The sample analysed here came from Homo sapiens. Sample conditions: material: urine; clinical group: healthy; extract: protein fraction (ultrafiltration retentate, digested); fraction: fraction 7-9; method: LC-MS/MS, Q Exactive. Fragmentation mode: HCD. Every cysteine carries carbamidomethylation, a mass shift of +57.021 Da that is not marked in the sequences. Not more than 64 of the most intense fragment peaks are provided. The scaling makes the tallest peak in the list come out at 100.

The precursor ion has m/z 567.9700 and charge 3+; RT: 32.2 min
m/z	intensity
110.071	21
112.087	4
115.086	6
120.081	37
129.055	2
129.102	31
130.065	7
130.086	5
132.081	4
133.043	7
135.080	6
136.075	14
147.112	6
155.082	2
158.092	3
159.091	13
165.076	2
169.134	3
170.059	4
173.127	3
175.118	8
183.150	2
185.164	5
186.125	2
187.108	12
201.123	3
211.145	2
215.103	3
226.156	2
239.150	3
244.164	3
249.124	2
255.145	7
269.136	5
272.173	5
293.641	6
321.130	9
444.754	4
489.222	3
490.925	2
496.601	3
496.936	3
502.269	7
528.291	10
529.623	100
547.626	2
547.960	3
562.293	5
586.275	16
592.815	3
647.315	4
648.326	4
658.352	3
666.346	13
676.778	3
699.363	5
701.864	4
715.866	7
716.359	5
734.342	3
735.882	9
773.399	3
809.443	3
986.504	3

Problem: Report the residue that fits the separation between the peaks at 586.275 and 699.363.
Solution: The step is 113.088; leucine or isoleucine (L/I) has residue mass 113.084 and matches it.

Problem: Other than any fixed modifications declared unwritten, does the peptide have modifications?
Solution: Modifications to report: none.

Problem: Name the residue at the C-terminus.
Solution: Arginine, written R.

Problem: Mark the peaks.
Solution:
y1 +R: 175.118
y2 +P: 272.173
y4 +GC: 489.222
y5 +P: 586.275
y5(2+): 293.641
y6 +L: 699.363
y9(2+) +SIR: 528.291
y10(2+) +E: 592.815
y11(2+) +F: 666.346
y12(3+) +R: 496.601
y13(3+) +V: 529.623
b2 +DV: 215.103
b5 +RFE: 647.315
b6 +S: 734.342
b8(2+) +IR: 502.269
b12(2+): 715.866
y1-17: 158.092
y2-17: 255.145
y12-17(2+): 735.882
b8-17: 986.504
a2: 187.108
precursor-17(3+): 562.293
immonium R-17: 112.087
immonium F: 120.081
immonium C(cam): 133.043
y12(3+) isotope: 496.936

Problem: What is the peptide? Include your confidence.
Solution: DVRFESIRLPGCPR
Certainty: 90%